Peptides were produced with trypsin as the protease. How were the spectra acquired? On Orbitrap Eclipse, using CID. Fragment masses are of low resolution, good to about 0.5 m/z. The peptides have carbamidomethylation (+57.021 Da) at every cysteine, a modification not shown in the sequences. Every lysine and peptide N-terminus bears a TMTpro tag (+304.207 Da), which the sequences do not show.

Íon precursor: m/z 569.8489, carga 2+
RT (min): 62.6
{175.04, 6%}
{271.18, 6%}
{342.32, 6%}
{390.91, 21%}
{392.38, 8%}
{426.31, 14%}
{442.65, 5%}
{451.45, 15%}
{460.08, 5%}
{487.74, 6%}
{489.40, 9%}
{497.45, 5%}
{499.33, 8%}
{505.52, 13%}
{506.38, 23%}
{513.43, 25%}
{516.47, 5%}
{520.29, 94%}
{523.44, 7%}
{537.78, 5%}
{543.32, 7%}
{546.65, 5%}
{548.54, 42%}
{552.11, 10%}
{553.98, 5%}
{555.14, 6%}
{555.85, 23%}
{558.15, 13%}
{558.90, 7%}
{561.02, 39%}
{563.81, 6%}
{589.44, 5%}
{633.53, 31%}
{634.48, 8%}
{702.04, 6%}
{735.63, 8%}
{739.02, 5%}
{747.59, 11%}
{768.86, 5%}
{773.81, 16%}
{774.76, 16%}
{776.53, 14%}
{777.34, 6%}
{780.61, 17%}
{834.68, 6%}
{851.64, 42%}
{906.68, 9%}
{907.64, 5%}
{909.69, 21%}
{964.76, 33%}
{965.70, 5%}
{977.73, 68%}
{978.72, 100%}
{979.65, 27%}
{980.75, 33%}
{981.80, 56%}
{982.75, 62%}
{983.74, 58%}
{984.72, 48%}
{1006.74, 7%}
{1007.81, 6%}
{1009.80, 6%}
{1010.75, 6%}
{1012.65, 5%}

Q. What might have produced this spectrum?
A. SIQFALR, probability 0.98

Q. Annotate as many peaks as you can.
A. 342.32 -> y3-17; 392.38 -> b1; 489.40 -> y4-17; 505.52 -> b2; 506.38 -> y4; 561.02 -> parent-18^2+; 633.53 -> b3; 634.48 -> y5; 747.59 -> y6; 780.61 -> b4; 834.68 -> b5-17; 851.64 -> b5; 964.76 -> b6; 965.70 -> b6 13C

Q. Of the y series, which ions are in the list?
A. y4, y5 and y6.